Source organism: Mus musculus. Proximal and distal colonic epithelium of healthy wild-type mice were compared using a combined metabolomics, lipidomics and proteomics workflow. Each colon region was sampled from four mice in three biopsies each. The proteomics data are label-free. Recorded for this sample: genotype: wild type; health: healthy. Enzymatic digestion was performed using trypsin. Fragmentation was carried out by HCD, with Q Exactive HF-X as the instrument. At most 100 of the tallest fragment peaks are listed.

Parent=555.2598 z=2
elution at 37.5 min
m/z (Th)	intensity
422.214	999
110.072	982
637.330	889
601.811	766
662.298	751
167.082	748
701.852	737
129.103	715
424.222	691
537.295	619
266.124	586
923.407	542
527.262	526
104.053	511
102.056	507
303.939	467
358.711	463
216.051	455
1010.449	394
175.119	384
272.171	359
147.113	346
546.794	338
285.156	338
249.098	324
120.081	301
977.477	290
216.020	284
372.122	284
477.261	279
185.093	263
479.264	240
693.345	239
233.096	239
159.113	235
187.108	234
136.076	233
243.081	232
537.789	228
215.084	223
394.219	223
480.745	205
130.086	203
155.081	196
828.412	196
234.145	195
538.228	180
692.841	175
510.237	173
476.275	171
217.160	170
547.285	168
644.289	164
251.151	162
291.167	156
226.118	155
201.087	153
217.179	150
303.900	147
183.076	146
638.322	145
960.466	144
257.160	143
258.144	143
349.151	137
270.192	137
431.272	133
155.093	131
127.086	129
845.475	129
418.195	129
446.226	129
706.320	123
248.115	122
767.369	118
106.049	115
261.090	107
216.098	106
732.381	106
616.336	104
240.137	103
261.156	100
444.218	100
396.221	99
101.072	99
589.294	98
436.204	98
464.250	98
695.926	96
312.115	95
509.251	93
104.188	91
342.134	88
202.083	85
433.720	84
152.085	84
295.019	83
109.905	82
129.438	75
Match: VSGGFPEDSSK (confidence 99%)
Modified residues: none; Formula: C47H72N12O19; Calculated monoisotopic mass: 1108.5037 Da; Error: +1.2 ppm; Explained intensity: 21%; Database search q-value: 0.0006; Taxon: Mus musculus; Stretches of unproven order: G3-F5, P6-E7, D8-S9
Explained peaks: {"662.30": "y6", "129.10": "y1-H2O", "923.41": "y9", "527.26": "b6-H2O", "102.06": "immonium E", "1010.45": "y10", "147.11": "y1", "120.08": "immonium F", "159.11": "a2", "187.11": "b2", "130.09": "y1-NH3", "234.15": "y2", "644.29": "y6-H2O", "226.12": "b3-H2O", "418.20": "y4-H2O", "436.20": "y4"}